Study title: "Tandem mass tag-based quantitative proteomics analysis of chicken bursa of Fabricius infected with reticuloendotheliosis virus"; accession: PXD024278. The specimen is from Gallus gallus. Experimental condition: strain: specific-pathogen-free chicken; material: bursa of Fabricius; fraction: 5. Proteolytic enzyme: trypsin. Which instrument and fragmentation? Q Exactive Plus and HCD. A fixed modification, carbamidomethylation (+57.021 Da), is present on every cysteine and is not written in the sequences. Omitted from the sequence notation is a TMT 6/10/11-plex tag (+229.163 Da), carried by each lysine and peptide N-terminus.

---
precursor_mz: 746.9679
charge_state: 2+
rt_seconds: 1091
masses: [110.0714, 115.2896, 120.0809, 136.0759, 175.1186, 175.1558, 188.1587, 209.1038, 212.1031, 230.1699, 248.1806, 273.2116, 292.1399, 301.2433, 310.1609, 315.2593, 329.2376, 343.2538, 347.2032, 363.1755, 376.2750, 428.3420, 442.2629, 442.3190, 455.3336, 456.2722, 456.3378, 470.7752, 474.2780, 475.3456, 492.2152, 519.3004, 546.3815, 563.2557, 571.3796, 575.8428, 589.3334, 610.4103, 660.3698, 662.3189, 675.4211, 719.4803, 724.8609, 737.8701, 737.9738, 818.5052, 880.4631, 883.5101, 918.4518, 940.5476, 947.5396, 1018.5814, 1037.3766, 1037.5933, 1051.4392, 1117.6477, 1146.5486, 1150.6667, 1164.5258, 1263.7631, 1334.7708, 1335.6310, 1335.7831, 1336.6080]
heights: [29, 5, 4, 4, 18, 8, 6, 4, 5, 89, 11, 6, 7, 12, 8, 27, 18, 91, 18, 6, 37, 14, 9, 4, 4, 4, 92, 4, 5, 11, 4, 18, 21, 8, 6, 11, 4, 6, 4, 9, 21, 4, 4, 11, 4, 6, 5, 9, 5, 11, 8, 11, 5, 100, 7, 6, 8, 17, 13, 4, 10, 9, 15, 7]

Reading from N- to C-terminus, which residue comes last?
Lysine (K).

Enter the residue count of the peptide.
It has 10 residues.

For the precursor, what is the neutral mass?
Multiplying (m/z − 1.00728) by 2 gives a neutral mass of 1491.921 Da.

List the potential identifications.
  LLPGHAEAVK (firm)

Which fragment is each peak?
* 1037.5933 = y8
* 456.3378 = b2
* 343.2538 = b1
* 230.1699 = whole tag
* 376.2750 = y1
* 110.0714 = imm. H
* 315.2593 = a1
* 546.3815 = y3
* 675.4211 = y4
* 519.3004 = y8^2
* 1150.6667 = y9
* 428.3420 = a2
* 575.8428 = y9^2
* 475.3456 = y2
* 940.5476 = y7
* 1018.5814 = b8
* 442.2629 = y6^2
* 883.5101 = y6
* 947.5396 = b7
* 563.2557 = PGHAEA internal
* 292.1399 = PGH internal
* 1117.6477 = b9
* 610.4103 = b4
* 818.5052 = b6
* 363.1755 = PGHA internal
* 474.2780 = b7^2
* 470.7752 = y7^2
* 209.1038 = HA internal

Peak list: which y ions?
y1, y2, y3, y4, y6, y7, y8 and y9.